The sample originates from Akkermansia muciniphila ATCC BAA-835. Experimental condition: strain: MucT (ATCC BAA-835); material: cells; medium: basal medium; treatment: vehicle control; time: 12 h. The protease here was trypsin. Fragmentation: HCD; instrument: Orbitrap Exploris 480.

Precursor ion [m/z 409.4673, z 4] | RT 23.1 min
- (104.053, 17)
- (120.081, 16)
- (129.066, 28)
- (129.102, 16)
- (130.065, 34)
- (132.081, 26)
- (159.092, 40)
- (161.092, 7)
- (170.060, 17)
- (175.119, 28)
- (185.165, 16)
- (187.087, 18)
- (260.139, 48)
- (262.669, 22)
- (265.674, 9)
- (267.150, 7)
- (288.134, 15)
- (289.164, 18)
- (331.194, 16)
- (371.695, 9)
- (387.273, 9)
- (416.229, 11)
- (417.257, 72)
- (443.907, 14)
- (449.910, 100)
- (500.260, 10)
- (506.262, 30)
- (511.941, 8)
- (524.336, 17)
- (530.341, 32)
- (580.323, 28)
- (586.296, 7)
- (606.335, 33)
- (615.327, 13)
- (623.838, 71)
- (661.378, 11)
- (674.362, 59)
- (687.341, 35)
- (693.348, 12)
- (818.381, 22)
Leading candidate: TWTSLRNDMIKNR - 99%
Modifications: none | Elemental formula: C69H115N23O21S | Error: +2.6 ppm | Share of listed intensity explained: 59% | Protein's organism: Akkermansia muciniphila
Ion assignments:
  175.119 y1
  289.164 y2
  417.257 y3
  530.341 y4
  265.674 y4(2+)
  661.378 y5
  331.194 y5(2+)
  580.323 y9(2+)
  623.838 y10(2+)
  416.229 y10(3+)
  674.362 y11(2+)
  449.910 y11(3+)
  511.941 y12(3+)
  288.134 b2
  615.327 y10-17(2+)
  260.139 a2
  104.053 Imm-M
  159.092 Imm-W